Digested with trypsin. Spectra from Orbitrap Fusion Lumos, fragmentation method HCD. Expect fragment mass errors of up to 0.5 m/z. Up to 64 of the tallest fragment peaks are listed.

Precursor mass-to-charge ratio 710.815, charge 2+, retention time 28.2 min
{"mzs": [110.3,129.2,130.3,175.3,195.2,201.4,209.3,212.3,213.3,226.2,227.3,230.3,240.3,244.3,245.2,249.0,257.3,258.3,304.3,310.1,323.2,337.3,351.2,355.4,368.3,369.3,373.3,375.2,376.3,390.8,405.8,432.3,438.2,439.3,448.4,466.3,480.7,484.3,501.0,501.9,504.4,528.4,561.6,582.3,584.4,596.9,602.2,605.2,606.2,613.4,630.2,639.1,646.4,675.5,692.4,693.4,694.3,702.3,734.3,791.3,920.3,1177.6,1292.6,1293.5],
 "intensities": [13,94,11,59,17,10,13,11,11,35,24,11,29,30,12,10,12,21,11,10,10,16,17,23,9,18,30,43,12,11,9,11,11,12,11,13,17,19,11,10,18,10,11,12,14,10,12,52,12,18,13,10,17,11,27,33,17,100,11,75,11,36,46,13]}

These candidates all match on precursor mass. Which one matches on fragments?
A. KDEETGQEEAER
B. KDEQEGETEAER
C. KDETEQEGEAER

(B)
Tally of matched b and y ions: 10 for A, 15 for B and 10 for C.

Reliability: 99%
Peak labels: 175.3 = y1; 304.3 = y2; 375.2 = y3; 504.4 = y4; 605.2 = y5; 734.3 = y6; 791.3 = y7; 920.3 = y8; 1177.6 = y10; 1292.6 = y11; 244.3 = b2; 373.3 = b3; 630.2 = b5; 226.2 = b2-H2O; 355.4 = b3-H2O; 484.3 = b4-NH3; 613.4 = b5-NH3; 702.3 = prec-H2O++; 376.3 = y3 M+1; 606.2 = y5 M+1; 1293.5 = y11 M+1